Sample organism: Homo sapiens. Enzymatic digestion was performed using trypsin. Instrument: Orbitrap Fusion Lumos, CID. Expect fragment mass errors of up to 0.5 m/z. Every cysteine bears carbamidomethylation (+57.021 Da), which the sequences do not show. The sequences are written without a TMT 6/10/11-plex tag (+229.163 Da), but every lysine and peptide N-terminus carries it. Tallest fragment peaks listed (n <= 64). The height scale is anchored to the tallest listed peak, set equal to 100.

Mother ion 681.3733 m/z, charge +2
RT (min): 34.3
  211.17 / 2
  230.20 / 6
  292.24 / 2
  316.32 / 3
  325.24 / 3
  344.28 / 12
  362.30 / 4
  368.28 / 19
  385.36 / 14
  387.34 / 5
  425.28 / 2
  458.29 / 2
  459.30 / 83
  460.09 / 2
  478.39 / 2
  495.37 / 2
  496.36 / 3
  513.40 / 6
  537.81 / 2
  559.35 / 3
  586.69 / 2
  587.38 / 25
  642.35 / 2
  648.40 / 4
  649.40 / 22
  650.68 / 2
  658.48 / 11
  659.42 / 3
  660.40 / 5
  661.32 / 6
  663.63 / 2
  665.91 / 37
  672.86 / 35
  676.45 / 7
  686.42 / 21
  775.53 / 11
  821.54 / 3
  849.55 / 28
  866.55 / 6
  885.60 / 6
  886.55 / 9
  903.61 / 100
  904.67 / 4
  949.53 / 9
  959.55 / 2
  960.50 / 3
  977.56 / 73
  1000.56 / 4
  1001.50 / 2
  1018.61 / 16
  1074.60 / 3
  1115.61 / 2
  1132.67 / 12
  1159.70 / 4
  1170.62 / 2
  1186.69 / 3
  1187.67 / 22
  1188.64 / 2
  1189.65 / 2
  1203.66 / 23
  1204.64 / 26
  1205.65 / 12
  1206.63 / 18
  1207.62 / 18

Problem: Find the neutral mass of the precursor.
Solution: Applying (m/z − 1.00728) × 2 yields 1360.732 Da.

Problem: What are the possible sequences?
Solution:
1) NDQVYQPLR	confident, 99%

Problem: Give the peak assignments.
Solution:
903.61: y7
459.30: b2
977.56: b6
672.86: precursor-H2O²⁺
849.55: b5
587.38: b3
1187.67: b8
686.42: b4
368.28: y3-NH3
1018.61: y8
385.36: y3
344.28: b1
775.53: y6
658.48: a4 or y5-H2O
886.55: y7-NH3
949.53: a6
676.45: y5
513.40: y4
885.60: y7-H2O
904.67: y7+i
1000.56: y8-H2O
1159.70: a8
821.54: a5
496.36: y4-NH3
316.32: a1
1074.60: b7
559.35: a3
960.50: b6-NH3
495.37: y4-H2O
1188.64: b8+i
959.55: b6-H2O

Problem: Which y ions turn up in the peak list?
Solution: y3, y4, y5, y6, y7 and y8.

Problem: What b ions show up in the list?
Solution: b1, b2, b3, b4, b5, b6, b7 and b8.

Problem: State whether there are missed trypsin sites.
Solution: Count: 0.

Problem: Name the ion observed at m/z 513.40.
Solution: Ion: y4. m/z: 513.40. Corresponds to the last 4 residues (QPLR), charge 1+.